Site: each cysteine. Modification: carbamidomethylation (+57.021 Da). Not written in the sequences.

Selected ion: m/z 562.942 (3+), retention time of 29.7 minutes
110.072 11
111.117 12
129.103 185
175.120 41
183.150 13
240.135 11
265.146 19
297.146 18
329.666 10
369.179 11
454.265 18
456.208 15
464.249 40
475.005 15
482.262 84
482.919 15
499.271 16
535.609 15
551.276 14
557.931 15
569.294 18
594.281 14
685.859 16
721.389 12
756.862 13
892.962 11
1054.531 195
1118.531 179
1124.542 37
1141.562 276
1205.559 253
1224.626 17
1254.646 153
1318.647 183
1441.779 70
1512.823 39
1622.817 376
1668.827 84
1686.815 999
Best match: (pyro)-QEKLSPLGEEM(ox)RDR
Probability: 90%
Modified residues: cyclisation to pyroglutamate on the N-terminus and oxidation on M11 | Calculated mass: 1685.8043 Da | Cleavages seen: 6 of 13 | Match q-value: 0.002 | Protein match: Apolipoprotein A-I (APOA1, P02647) | Position in protein: 162-175 | Organism: Homo sapiens | Precursor neutral mass: 1685.804 Da
Assignments: y1 at 175.120; y4-CH4SO++ at 265.146; y4++ at 297.146; b3 at 369.179; a4 at 454.265; b4-H2O at 464.249; b4 at 482.262; y12+++ at 482.919; b5 at 569.294; y10-H2O++ at 594.281; b13++ at 756.862; y9-CH4SO at 1054.531; y9 at 1118.531; y10-CH4SO at 1141.562; y10 at 1205.559; y11-CH4SO at 1254.646; y11 at 1318.647; prec at 1686.815

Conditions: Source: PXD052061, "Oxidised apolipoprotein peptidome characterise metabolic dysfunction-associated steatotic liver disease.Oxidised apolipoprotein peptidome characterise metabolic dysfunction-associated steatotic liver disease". Source organism: Homo sapiens. Recorded for this sample: material: serum. No protease was used to prepare these peptides. MS instrument: Q Exactive.